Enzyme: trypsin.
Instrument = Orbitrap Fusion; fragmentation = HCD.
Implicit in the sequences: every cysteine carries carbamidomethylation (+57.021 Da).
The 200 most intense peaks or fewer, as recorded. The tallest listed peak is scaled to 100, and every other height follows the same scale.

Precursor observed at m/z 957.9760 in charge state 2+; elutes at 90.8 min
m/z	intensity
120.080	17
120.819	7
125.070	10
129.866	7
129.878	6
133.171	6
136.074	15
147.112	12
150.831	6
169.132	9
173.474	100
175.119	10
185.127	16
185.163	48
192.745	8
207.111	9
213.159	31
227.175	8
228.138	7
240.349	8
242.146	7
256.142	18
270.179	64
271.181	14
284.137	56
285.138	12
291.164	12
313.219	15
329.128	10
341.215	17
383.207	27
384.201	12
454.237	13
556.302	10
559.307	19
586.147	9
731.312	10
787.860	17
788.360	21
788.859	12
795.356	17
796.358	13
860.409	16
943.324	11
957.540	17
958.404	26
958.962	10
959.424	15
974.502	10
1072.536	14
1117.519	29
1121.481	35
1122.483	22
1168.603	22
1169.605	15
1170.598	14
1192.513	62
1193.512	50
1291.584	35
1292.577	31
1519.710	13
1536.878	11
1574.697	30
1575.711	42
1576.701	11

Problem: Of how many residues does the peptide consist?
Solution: Number of residues: 17.

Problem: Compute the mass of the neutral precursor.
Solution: (m/z − 1.00728) × 2 = 1913.937 Da.

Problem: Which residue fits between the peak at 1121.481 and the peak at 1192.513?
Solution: Here the gap is 71.032, a match for alanine (A) with its residue mass of 71.037.

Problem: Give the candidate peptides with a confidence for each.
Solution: VIGAPWVAYYENNFSGK [0.99]

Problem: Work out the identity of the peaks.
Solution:
147.112  y1
291.164  y3
795.356  y7
1121.481  y9
1192.513  y10
1291.584  y11
787.860  y13²⁺
213.159  b2
270.179  b3
341.215  b4
185.163  a2
313.219  a4
242.146  int. IGA
256.142  int. PW-CO
284.137  int. PW
383.207  int. PWV
454.237  int. APWV
120.080  imm. F
136.074  imm. Y
271.181  b3+i
285.138  int. PW+i
788.360  y13²⁺+i
788.859  y13²⁺+2i
796.358  y7+i
1122.483  y9+i
1193.512  y10+i
1292.577  y11+i